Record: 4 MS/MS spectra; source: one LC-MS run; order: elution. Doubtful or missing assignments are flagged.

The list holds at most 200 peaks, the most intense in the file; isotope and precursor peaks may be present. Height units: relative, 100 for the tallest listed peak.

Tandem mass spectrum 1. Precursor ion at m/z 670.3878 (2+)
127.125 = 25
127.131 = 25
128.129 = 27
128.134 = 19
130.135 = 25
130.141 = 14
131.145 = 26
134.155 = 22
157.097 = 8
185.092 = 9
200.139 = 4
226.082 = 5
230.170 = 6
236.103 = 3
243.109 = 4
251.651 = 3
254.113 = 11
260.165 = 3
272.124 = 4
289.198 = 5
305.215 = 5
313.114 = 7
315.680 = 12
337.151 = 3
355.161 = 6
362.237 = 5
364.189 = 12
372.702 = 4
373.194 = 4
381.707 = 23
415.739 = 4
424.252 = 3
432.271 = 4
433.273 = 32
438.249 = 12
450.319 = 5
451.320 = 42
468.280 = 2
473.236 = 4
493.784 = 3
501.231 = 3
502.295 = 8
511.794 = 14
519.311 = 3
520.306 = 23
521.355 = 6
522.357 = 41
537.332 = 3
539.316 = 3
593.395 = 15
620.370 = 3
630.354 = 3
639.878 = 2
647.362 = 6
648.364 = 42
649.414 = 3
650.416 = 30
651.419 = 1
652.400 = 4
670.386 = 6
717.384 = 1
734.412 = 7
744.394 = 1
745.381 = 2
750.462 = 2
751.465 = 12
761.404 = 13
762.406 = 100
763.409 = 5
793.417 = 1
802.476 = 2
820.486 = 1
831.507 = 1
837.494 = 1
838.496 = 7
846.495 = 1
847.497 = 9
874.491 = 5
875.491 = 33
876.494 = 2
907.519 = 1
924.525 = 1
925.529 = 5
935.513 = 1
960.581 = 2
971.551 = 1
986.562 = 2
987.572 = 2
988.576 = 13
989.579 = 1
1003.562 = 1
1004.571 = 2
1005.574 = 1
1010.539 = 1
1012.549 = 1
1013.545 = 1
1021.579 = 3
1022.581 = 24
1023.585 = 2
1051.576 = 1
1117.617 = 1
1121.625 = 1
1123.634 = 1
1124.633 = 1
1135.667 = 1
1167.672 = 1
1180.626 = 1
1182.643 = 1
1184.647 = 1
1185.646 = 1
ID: unidentified
Several fragments fit a peptide of similar m/z: [TMTpro]-GASQNIIPSSTGAAK[TMTpro]/3 at m/z 670.72, with b2 433.273, y1 451.320, b3 520.306, y2 522.357, y3 593.395, b4 648.364, y4 650.416, y5 751.465, b5 762.406, y6 838.496, b6 875.491, y7 925.529, b7 988.576, y8 1022.581, y9 1135.667

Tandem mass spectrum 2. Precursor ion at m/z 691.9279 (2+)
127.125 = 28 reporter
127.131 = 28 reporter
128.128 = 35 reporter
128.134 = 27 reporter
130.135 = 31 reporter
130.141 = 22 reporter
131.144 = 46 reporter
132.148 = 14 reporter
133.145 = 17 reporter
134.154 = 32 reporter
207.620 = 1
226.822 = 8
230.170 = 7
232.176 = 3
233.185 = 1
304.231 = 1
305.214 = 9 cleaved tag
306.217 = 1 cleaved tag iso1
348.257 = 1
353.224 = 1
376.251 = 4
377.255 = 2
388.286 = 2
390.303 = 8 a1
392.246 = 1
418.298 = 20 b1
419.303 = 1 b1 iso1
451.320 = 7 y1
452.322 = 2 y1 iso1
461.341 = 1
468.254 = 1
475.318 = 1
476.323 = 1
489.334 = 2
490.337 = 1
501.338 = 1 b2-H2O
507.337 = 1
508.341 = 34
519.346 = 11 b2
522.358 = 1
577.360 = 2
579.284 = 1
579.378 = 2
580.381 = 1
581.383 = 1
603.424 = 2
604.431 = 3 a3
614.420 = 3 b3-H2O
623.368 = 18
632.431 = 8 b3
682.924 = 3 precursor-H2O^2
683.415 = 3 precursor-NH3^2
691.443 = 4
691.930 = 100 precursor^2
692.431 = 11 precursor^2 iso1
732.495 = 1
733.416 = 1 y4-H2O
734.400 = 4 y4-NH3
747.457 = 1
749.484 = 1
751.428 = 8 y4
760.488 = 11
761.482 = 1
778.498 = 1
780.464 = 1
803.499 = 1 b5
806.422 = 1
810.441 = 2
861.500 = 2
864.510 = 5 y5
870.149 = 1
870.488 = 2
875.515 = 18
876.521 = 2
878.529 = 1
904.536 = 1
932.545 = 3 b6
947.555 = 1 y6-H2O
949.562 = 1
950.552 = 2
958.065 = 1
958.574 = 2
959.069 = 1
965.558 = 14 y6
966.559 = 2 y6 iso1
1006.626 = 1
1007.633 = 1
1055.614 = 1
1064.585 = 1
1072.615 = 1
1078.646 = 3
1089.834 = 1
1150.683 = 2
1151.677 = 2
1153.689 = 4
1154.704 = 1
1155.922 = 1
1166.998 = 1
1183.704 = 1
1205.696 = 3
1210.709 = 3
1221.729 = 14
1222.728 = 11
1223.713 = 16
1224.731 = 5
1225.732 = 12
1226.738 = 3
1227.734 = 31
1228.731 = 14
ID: [TMTpro]-ITINGEK[TMTpro] (confidence 65%)

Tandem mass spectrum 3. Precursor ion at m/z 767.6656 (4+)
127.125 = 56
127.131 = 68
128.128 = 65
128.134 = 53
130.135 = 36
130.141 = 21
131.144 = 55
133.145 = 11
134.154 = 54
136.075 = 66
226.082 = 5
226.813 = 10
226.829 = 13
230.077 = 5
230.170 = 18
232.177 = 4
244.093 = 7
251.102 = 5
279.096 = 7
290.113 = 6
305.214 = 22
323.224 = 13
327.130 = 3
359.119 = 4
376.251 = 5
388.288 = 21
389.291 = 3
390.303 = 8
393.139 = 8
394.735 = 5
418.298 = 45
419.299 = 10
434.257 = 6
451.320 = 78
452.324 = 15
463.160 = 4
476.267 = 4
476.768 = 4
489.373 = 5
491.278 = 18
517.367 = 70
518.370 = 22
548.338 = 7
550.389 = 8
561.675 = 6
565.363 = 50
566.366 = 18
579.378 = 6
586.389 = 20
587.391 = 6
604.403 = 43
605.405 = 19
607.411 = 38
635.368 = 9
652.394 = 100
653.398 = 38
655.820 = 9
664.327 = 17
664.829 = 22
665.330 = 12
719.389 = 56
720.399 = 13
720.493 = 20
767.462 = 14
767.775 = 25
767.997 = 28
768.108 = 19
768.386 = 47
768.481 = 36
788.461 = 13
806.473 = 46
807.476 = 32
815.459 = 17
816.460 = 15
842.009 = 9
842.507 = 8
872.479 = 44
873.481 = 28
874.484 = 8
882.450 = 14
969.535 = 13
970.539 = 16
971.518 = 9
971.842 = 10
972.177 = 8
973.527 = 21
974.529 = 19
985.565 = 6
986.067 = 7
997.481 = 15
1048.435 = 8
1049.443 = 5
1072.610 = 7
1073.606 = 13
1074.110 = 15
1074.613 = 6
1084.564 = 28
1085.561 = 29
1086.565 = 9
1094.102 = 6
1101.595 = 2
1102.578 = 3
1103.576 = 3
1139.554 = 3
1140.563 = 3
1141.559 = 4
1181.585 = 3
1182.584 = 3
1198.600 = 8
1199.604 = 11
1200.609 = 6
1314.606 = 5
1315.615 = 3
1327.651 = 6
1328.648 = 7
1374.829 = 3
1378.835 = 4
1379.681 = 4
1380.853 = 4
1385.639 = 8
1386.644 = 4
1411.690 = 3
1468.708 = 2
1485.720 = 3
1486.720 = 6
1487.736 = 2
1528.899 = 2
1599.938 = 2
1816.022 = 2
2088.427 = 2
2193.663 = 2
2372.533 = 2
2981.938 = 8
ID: no confident match

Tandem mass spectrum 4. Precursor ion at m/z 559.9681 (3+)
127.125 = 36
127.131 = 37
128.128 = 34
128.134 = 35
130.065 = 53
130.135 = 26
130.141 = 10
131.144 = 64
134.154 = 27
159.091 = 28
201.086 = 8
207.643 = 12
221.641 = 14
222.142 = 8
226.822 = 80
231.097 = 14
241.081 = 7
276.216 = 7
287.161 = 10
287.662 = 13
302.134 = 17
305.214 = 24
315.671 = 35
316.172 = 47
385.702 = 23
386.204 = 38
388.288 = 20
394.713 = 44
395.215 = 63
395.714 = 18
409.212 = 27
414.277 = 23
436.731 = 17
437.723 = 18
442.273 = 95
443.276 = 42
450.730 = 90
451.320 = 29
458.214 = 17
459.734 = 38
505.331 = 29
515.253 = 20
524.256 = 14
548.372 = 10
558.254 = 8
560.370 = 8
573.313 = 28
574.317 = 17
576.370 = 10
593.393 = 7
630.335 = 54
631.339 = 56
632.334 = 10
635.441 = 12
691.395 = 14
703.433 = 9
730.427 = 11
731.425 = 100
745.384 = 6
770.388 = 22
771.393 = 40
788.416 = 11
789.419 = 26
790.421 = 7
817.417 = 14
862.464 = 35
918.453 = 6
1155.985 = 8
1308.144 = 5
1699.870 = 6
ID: no reliable match

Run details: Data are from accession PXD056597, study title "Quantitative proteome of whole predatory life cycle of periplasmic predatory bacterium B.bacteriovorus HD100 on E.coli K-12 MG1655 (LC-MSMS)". Species sampled: Bdellovibrio bacteriovorus HD100. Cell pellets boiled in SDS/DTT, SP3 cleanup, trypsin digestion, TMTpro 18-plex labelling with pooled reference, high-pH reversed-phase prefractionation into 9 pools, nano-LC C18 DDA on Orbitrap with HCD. Experimental condition: strain: HD100 and K-12 MG1655; material: cell pellet; genotype: wild type; medium: Ca/HEPES buffer. Peptides were produced with trypsin as the protease. Measurements were performed with Orbitrap Fusion Lumos as the instrument.